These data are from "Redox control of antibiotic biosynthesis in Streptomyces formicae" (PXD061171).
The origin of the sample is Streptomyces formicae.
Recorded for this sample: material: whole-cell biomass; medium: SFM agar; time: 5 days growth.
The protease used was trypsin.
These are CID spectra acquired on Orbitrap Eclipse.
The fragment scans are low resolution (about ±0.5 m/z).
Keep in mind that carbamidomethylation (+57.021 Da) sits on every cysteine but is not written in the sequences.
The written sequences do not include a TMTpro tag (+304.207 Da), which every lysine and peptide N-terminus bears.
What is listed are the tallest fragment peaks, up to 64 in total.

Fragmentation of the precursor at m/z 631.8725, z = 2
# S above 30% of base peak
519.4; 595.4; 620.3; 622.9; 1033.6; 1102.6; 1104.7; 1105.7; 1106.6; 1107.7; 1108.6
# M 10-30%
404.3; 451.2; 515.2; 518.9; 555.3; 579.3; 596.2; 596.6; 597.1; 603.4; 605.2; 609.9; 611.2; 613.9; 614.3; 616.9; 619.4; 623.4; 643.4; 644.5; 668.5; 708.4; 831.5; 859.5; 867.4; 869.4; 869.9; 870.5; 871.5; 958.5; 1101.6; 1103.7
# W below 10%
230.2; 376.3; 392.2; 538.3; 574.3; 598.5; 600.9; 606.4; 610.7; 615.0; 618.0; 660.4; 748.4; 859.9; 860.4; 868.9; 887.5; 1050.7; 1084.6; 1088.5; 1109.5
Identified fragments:
644.5  y6
887.5  y9 +GAD
376.3  b1 +A
619.4  b4 +GAD
831.5  b6 +IV
1088.5  b9 +VTG
869.4  y9-18
622.9  parent-18^2
Likeliest peptide: AGADIVVTGR - 55%
Neutral mass: 1261.730 Da